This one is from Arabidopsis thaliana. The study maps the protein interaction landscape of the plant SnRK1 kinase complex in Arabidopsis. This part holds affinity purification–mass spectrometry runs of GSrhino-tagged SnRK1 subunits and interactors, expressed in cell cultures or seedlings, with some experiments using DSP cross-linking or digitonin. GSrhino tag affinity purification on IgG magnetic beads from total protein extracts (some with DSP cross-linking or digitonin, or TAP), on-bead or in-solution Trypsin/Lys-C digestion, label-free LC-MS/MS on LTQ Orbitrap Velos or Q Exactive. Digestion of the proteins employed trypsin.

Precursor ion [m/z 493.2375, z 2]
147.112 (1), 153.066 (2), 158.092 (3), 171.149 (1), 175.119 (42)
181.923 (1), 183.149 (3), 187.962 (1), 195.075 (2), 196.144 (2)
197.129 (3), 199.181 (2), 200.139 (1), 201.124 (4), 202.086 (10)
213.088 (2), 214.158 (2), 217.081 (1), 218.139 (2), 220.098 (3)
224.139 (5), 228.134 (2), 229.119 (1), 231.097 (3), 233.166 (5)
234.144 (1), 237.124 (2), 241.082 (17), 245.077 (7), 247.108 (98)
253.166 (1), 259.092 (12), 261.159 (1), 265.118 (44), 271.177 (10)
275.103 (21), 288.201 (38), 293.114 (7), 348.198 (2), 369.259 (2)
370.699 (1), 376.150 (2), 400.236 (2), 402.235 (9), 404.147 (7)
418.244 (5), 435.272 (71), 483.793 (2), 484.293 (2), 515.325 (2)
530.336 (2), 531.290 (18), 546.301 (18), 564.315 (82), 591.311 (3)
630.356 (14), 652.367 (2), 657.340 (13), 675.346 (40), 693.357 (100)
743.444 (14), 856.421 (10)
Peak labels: 693.36 y5, 564.32 y4, 435.27 y3, 265.12 a2, 175.12 y1, 675.35 y5-H2O, 288.20 y2, 275.10 b2-H2O, 546.30 y4-H2O, 241.08 internal-EE-H2O, 259.09 internal-EE, 271.18 y2-NH3, 856.42 y6, 293.11 b2, 404.15 b3-H2O, 233.17 internal-FL-CO, 418.24 y3-NH3, 158.09 y1-NH3, 231.10 internal-EE-CO, 261.16 internal-FL
Assignment: EYEEFLR, 99%
Mods: none | Precursor mass error: +5.3 ppm | Bonds covered: 6 of 6 | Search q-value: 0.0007 | Neutral mass: 984.460 Da | Stretches of unproven order: none